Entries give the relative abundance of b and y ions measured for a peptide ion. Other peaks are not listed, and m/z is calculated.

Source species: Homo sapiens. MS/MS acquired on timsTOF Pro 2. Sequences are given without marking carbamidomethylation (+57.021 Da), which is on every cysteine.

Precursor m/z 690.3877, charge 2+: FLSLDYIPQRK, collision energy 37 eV
348.1918 84 b_3
528.3253 99 y_4
576.3028 86 b_5
641.4093 100 y_5
739.3661 62 b_6
804.4727 35 y_6
852.4502 55 b_7
919.4996 78 y_7
1032.5836 49 y_8
1119.6157 87 y_9

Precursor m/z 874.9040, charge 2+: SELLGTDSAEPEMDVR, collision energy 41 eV
330.1660 71 b_3
389.2143 29 y_3
500.2715 14 b_5
601.3192 64 b_6
746.3502 53 y_6
803.3781 69 b_8
874.4153 45 b_9
875.3928 15 y_7
1003.4578 32 b_10
1033.4619 100 y_9
1148.4888 56 y_10
1306.5580 43 y_12

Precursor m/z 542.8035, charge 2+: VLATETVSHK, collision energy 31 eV
470.2722 44 y_4
571.3198 84 y_5
801.4101 95 y_7
801.4352 55 b_8
872.4472 100 y_8
985.5313 58 y_9

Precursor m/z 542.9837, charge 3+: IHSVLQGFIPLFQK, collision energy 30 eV
251.1503 51 b_2
316.6920 100 y_5++
368.2110 72 b_7++
422.2398 52 y_3
535.3239 40 y_4
632.3766 47 y_5
678.3933 58 b_6
735.4148 52 b_7
745.4607 61 y_6
882.4832 44 b_8
949.5505 51 y_8

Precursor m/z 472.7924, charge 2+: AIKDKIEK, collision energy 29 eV
313.2234 96 b_3
517.3344 88 y_4
556.3453 85 b_5
632.3614 76 y_5
669.4294 77 b_6
760.4564 92 y_6
798.4720 100 b_7
873.5404 87 y_7

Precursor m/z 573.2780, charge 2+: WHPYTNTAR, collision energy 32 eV
324.1455 49 b_2
461.2467 82 y_4
562.2944 31 y_5
584.2616 24 b_4
725.3577 55 y_6
822.4105 100 y_7

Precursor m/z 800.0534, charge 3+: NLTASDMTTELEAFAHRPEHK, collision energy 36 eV
284.1717 43 y_2
602.2780 44 b_6
782.8970 32 y_13++
803.4271 37 y_6
874.4642 22 y_7
956.4545 42 y_16++
999.9705 44 y_17++
1035.4891 48 y_18++
1086.0129 100 y_19++
1092.5697 14 y_9

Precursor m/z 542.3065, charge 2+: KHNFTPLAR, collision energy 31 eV
456.2929 51 y_4
527.2725 32 b_4
557.3406 31 y_5
704.4090 45 y_6
818.4519 100 y_7
909.4941 35 b_8

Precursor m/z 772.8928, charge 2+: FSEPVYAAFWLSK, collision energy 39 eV
347.2289 36 y_3
364.1503 36 b_3
461.2031 100 b_4
533.3082 17 y_4
560.2715 55 b_5
680.3766 47 y_5
723.3348 26 b_6
751.4138 44 y_6
794.3719 21 b_7
822.4509 51 y_7
865.4091 30 b_8
985.5142 90 y_8
1084.5826 53 y_9
1181.6354 74 y_10
1310.6780 22 y_11
1397.7100 22 y_12
1398.6729 28 b_12

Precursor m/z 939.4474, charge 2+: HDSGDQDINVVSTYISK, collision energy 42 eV
611.3399 83 y_5
640.2321 59 b_6
982.3861 100 b_9
1010.5517 75 y_9
1481.7482 41 y_13

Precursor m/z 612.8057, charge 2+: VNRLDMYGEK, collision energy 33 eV
370.2197 69 b_3
483.3038 45 b_4
598.3307 100 b_5
627.2807 47 y_5
729.3712 61 b_6
949.4560 26 b_8
1078.4987 36 b_9

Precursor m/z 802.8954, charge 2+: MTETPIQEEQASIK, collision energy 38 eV
675.3672 76 y_6
801.3811 100 b_7
804.4098 95 y_7
932.4683 71 y_8
1142.6052 48 y_10
1243.6528 70 y_11
1372.6954 23 y_12

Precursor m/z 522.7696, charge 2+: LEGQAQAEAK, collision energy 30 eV
418.2296 36 y_4
546.2882 83 y_5
617.3253 60 y_6
627.3097 42 b_6
698.3468 100 b_7
745.3839 36 y_7
802.4053 98 y_8
931.4479 78 y_9